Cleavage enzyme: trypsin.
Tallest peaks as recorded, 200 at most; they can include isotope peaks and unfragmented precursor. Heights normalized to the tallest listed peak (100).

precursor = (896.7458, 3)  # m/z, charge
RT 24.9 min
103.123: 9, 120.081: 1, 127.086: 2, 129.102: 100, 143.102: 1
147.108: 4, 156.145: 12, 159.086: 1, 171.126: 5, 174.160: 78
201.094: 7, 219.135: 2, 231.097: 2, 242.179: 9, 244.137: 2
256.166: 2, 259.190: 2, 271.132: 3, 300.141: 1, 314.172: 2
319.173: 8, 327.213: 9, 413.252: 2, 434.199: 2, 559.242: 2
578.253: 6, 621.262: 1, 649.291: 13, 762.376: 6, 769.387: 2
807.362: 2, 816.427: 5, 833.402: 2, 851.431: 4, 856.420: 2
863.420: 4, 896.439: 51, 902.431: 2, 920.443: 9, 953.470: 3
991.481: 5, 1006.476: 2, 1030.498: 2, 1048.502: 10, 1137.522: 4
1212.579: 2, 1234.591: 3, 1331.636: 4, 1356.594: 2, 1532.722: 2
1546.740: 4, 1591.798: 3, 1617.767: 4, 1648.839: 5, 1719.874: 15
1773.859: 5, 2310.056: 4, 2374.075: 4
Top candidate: AELTNM(ox)DEVHGGSPWGAGTIAGSDGSR
Conf.: strong, 90%
Monoisotopic mass: 2687.1882 Da | Mass error: +10.2 ppm | Cleavages seen: 13 of 26 | Neutral mass: 2687.216 Da
Fragment annotation:
- 319.173: y3
- 434.199: y4
- 578.253: y6
- 649.291: y7
- 762.376: y8
- 863.420: y9
- 920.443: y10
- 991.481: y11
- 1048.502: y12
- 1234.591: y13
- 1331.636: y14
- 1532.722: y17
- 314.172: b3
- 902.431: y10-H2O
- 1030.498: y12-H2O